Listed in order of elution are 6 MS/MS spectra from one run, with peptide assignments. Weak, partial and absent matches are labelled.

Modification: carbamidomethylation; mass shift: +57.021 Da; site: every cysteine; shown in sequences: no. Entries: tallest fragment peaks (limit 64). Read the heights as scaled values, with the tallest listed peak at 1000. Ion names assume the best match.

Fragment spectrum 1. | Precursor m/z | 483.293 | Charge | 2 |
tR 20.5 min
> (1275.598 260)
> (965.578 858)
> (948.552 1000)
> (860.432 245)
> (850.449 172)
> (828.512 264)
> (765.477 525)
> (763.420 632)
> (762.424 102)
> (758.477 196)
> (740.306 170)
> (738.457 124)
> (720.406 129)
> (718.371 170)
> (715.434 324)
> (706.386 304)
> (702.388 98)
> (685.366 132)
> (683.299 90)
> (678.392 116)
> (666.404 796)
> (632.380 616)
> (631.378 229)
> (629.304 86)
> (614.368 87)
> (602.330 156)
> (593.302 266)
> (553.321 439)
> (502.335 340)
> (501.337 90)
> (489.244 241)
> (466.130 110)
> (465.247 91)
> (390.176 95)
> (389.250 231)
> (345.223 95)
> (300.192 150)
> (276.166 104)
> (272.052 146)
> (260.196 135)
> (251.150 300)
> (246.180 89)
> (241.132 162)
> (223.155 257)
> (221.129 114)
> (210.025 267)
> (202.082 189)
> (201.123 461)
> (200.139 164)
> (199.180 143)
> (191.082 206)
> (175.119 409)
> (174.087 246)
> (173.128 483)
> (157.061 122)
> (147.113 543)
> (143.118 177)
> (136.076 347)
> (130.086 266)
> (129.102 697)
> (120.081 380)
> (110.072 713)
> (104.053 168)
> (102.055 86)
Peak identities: y1 +K (147.113); y2 +I (260.196); y5 +AGI (501.337); y7 +VD (715.434); y8 +L (828.512); b2 +HL (251.150); b4 +VD (465.247); b6 +AG (593.302); b7 +I (706.386); y1-18 (129.102); y1-17 (130.086); a2 (223.155); a7 (678.392); parent (965.578); imm(H) (110.072)
Likeliest peptide: HLVDAGIIK - 0.99
PTMs: none
Explained intensity: 30%
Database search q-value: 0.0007

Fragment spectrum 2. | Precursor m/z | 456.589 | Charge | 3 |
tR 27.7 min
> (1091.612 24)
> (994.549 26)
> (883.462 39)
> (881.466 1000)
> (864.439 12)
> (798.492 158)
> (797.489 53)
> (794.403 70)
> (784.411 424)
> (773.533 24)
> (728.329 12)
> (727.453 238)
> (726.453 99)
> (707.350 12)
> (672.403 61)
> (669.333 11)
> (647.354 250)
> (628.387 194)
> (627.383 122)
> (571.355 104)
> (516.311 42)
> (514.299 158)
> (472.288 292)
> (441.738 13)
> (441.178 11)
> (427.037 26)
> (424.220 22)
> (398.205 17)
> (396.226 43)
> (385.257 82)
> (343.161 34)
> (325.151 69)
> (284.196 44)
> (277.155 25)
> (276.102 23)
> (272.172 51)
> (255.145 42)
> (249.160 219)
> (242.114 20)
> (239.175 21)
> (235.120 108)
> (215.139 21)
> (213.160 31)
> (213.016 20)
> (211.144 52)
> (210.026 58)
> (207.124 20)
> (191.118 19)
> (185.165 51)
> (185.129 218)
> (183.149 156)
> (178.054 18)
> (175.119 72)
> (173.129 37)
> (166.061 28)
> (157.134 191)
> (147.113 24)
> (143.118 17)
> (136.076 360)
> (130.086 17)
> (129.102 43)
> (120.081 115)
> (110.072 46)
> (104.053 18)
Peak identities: y1 +R (175.119); y4 +EVI (516.311); y5 +M (647.354); y6 +H (784.411); y7 +P (881.466); y8 +L (994.549); y9 +P (1091.612); b2 +IY (277.155); y7-17 (864.439); a2 (249.160); int(PL-28) (183.149); int(VI-28) (185.165); int(PH-28) (207.124); int(PL) (211.144); int(VI) (213.160); int(PH) (235.120); int(PHMEVI) (707.350); imm(M) (104.053); imm(H) (110.072); imm(Y) (136.076)
Likeliest peptide: IYPLPHMEVIR - 0.99
PTMs: none
Explained intensity: 50%
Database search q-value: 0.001
Further peaks fit a co-eluting peptide: IAVIELPR, charge 2, m/z 455.79; its peaks: b2 (185.129); y2 (272.172); b3 (284.196); y3 (385.257); y4 (514.299); y5 (627.383); y6 (726.453); y7 (797.489)

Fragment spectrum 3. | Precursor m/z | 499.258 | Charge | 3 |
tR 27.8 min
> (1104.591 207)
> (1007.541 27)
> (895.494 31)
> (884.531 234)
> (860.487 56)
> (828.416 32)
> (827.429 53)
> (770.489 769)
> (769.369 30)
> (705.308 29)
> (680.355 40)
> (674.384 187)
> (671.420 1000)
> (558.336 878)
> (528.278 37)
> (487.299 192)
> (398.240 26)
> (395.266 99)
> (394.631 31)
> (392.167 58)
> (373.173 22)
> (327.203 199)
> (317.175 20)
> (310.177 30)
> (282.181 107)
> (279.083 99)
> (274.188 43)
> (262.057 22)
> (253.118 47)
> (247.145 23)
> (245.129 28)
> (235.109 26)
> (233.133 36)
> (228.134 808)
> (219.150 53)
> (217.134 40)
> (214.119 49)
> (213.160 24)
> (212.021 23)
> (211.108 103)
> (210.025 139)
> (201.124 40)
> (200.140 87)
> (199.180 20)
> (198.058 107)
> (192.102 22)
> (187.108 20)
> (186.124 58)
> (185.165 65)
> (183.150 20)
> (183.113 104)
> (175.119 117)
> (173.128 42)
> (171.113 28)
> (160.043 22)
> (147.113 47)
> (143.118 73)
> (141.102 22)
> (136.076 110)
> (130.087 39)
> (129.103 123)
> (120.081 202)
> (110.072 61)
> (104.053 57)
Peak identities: y1 +K (147.113); y6 (674.384); y8 +SV (860.487); b2 +MM(ox) (279.083); b3 +L (392.167); y1-18 (129.103); y1-17 (130.087); b6-18 (705.308); imm(M) (104.053); imm(F) (120.081)
Likeliest peptide: MM(ox)LPFSVDANKVK - 0.50; or M(ox)MLPFSVDANKVK - 0.40

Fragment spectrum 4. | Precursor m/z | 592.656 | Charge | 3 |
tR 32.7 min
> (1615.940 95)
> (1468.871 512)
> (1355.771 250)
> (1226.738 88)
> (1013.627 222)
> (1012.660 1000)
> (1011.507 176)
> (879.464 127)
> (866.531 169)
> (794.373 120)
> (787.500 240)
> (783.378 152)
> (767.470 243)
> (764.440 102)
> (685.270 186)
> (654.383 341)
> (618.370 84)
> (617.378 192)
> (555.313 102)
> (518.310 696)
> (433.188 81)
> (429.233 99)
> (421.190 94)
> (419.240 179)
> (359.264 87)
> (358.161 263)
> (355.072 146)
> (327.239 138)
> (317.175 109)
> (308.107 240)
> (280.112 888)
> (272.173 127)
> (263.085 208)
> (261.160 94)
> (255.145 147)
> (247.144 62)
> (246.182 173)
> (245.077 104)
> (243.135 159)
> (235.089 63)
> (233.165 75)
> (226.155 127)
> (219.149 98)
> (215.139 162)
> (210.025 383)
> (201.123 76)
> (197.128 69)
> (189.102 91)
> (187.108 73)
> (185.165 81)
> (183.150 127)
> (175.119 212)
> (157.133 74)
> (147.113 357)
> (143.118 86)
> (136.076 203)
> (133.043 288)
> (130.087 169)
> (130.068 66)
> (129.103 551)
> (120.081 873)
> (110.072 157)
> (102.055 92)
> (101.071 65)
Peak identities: y1 +K (147.113); y2 +V (246.182); y3 +L (359.264); y7 (787.500); y9 +PK (1012.660); y11 +DV (1226.738); y12 +E (1355.771); y13 +L (1468.871); y14 +F (1615.940); b2 +CF (308.107); b3 +L (421.190); y1-18 (129.103); y1-17 (130.087); a1 (133.043); a2 (280.112); int(VP) (197.128); int(TL) (215.139); int(PK) (226.155); int(FL-28) (233.165); int(LE) (243.135); int(ED) (245.077); int(FL) (261.160); int(LED) (358.161); int(DTLV) (429.233); int(PKDTL) (555.313); int(PKDTLV) (654.383); imm(E) (102.055); imm(F) (120.081)
Likeliest peptide: CFLEDVPKDTLVLVK - 0.99
PTMs: only the fixed ones
Explained intensity: 58%
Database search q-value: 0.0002

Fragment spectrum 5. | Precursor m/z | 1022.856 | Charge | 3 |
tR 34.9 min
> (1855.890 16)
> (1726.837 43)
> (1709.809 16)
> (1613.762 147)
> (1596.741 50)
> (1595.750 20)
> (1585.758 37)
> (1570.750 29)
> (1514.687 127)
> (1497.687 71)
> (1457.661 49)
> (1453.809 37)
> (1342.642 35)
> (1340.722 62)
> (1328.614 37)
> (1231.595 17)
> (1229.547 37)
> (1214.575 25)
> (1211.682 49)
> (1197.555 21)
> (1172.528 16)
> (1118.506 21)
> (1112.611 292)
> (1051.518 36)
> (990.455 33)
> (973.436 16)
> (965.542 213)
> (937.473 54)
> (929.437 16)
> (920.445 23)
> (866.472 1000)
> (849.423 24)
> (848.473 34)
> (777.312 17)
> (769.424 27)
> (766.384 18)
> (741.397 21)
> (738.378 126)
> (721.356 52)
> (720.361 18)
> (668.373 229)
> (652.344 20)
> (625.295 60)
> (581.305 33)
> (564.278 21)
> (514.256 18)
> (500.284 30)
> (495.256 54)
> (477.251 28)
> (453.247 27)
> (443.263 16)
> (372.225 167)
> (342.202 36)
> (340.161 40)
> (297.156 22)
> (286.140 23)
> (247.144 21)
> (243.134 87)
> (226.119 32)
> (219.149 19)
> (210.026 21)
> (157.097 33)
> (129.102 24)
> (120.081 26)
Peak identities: y3 +PQK (372.225); y4 +A (443.263); y5 +G (500.284); y7 +PA (668.373); y8 +T (769.424); y9 +P (866.472); y10 +V (965.542); y11 +F (1112.611); y12 +V (1211.682); y13 +E (1340.722); y14 +L (1453.809); b2 +GV (157.097); b3 +E (286.140); b6 +PNQ (625.295); b7 +I (738.378); b9 +QA (937.473); b10 +N (1051.518); b11 +Y (1214.575); b12 +Q (1342.642); b13 +D (1457.661); b14 +G (1514.687); b15 +V (1613.762); b16 +L (1726.837); b17 +E (1855.890); b7-18 (720.361); b7-17 (721.356); b9-17 (920.445); b11-17 (1197.555); b15-18 (1595.750); b15-17 (1596.741); b16-17 (1709.809); a2 (129.102); a15 (1585.758); int(VF-28) (219.149); int(PQ) (226.119); int(LE) (243.134); int(VF) (247.144); int(APQ) (297.156); int(PNQ) (340.161); int(VLE) (342.202); int(PNQI) (453.247); int(PTPAGA) (495.256); int(PNQIQ) (581.305); int(PNQIQA) (652.344); imm(F) (120.081)
Likeliest peptide: GVEPNQIQANYQDGVLEVFVPTPAGAPQK - 0.99
PTMs: none
Explained intensity: 88%
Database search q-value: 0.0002

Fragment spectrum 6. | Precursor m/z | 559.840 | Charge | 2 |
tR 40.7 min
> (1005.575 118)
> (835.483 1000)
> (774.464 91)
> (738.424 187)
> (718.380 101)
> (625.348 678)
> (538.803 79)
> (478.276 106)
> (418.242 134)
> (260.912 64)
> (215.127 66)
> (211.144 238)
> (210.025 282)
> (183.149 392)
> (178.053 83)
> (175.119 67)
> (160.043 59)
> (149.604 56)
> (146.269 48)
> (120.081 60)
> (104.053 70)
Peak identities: y1 +R (175.119); y4 +GVF (478.276); y5 +F (625.348); y6 +I (738.424); y7 +P (835.483); y7(2+) (418.242); y9 +GL (1005.575); int(LP-28) (183.149); int(LP) (211.144); imm(F) (120.081)
Likeliest peptide: LGLPIFGVFR - 0.99
PTMs: none
Explained intensity: 75%
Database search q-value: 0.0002

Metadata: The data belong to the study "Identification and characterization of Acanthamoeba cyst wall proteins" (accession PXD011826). Derived from Acanthamoeba castellanii str. Neff. Digestion was done with trypsin.